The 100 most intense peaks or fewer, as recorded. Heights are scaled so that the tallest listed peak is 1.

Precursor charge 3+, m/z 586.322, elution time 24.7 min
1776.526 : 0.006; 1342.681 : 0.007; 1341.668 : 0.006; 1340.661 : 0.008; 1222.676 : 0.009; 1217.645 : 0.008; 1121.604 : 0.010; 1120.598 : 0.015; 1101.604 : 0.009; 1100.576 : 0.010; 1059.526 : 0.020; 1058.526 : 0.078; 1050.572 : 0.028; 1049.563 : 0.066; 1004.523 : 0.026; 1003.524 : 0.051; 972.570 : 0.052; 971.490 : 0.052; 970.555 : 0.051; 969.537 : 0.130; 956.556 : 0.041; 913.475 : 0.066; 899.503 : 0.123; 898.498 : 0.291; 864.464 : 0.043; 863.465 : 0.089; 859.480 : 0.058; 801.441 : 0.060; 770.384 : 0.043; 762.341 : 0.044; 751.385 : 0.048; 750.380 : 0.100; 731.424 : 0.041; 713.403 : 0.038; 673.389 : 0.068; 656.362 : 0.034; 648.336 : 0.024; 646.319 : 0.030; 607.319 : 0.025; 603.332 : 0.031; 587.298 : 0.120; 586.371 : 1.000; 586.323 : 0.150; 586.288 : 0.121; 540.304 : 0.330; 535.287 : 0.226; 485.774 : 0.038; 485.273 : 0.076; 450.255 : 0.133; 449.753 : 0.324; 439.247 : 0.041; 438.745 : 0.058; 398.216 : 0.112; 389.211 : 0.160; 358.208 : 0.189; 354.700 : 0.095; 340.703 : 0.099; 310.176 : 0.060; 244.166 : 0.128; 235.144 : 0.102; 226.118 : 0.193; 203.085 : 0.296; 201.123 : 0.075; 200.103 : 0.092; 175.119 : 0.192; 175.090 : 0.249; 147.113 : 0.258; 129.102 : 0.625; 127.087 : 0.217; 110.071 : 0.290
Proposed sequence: VRFHPASVLSQPQYK
Certainty: almost certain, 99%
Molecular formula: C81H125N23O21
Explained intensity: 36%
Bond coverage: 9 of 14
Protein: 3'-5' RNA helicase YTHDC2 (YTHDC2, Q9H6S0)
Location: 1001-1015
Species: Homo sapiens
Neutral mass: 1755.944 Da
Fragment ions: 147.113: y1 +K | 310.176: y2 +Y | 535.287: y4 +PQ | 750.380: y6 +SQ | 863.465: y7 +L | 1049.563: y9 +SV | 1120.598: y10 +A | 1217.645: y11 +P | 540.304: b4 | 354.700: b6^2 +PA | 398.216: b7^2 +S | 1222.676: b11 | 129.102: y1-H2O | 646.319: y5-NH3 | 389.211: b7-H2O^2 | 438.745: b8-H2O^2 | 586.323: p^3 | 110.071: H immonium | 439.247: b8-H2O^2 iso1 | 751.385: y6 iso1 | 864.464: y7 iso1 | 1050.572: y9 iso1 | 1121.604: y10 iso1

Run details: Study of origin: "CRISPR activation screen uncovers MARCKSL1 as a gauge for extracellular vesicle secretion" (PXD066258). Organism of origin: Homo sapiens. The study asks how cells balance plasma membrane budding and late endosome fusion in extracellular vesicle release, following up a CRISPRa screen that identified MARCKSL1 as a regulator of CD63 surface display. These runs are gel bands from TurboID proximity biotinylation pull-downs used to find MARCKSL1 interaction partners in human cells. Peptides were generated by digestion with trypsin. These are HCD spectra.